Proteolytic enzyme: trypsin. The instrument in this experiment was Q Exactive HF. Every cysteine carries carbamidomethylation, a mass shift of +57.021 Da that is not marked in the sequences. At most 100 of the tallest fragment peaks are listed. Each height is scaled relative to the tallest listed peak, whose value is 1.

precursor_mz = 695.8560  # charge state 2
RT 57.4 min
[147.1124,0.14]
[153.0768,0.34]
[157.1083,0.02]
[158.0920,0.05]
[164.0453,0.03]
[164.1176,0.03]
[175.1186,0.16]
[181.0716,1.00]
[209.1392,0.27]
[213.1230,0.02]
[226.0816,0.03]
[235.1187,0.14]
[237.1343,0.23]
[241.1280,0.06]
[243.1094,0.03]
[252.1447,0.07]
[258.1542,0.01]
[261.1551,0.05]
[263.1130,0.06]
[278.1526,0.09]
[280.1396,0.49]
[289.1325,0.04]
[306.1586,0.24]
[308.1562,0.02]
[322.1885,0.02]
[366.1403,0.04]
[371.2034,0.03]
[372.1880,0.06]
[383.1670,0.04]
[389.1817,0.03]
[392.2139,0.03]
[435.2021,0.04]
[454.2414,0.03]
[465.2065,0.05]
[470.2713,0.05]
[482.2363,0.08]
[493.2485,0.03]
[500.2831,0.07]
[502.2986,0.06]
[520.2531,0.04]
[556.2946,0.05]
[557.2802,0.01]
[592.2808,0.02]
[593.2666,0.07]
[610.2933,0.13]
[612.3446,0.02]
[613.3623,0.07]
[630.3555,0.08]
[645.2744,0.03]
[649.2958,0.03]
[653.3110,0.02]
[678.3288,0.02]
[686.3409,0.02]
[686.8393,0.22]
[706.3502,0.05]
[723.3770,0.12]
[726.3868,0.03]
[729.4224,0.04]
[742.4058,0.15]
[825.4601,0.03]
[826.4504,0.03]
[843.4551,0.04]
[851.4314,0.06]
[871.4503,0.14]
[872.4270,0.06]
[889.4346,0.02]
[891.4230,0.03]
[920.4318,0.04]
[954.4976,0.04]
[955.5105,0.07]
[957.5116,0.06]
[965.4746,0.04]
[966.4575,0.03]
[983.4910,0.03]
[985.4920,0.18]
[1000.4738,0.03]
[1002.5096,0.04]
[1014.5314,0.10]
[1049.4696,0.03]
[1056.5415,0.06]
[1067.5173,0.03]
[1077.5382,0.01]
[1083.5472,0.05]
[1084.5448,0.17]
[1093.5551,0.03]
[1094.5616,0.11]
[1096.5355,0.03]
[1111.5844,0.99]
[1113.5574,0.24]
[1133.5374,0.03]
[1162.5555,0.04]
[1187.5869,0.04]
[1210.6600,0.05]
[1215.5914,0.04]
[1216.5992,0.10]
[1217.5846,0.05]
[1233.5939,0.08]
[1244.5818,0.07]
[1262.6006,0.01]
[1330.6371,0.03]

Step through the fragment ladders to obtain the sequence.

Precursor m/z = 695.8560, charge = 2+, neutral mass = 1389.697 Da.

Start at 19.018 (water plus a proton) and follow the y series from the C-terminus:
y1 147.1124: +128.0946 = K
y2 278.1526: +131.0402 = M
y4 520.2531: +242.1005 = perhaps N + Q (order unknown)
y5 649.2958: +129.0427 = E
y7 891.4230: +242.1272 = perhaps E + L/I, or K + N (order unknown)
y9 1133.5374: +242.1144 = perhaps E + L/I, or N + Q (order unknown)
Delta (MH+ - last y): 257.17 = perhaps R + T (order unknown)

From a start of one proton (1.007), the b ions read from the N-terminal end:
b2 258.1542: +257.1469 = perhaps E + K, or R + T (order unknown)
b4 500.2831: +242.1289 = perhaps E + L/I, or K + N (order unknown)
b5 613.3623: +113.0792 = L/I
b6 742.4058: +129.0435 = E
b7 871.4503: +129.0445 = E
b8 985.4920: +114.0417 = N
b9 1113.5574: +128.0654 = Q
b10 1244.5818: +131.0244 = M
Whole peptide (MH+, less water) minus the last b ion: 128.11 = K

Putting the steps together: {257.1469}{242.1289}LEENQMK. This is not a full sequence. I and L are not distinguished.

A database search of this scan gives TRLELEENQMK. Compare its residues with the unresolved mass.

257.1469 = TR (calculated 257.149)
242.1289 = LE (calculated 242.127)
Total: 1389.692 Da calculated, 1389.697 Da from the precursor.

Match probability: 0.99
Identified fragments: 147.1124 (y1), 241.1280 (b2-NH3), 258.1542 (b2), 278.1526 (y2), 389.1817 (y3-NH3), 493.2485 (b8++), 500.2831 (b4), 520.2531 (y4), 557.2802 (b9++), 613.3623 (b5), 649.2958 (y5), 686.8393 (p-H2O++), 742.4058 (b6), 843.4551 (a7), 871.4503 (b7), 891.4230 (y7), 985.4920 (b8), 1096.5355 (b9-NH3), 1113.5574 (b9), 1133.5374 (y9), 1216.5992 (a10), 1244.5818 (b10)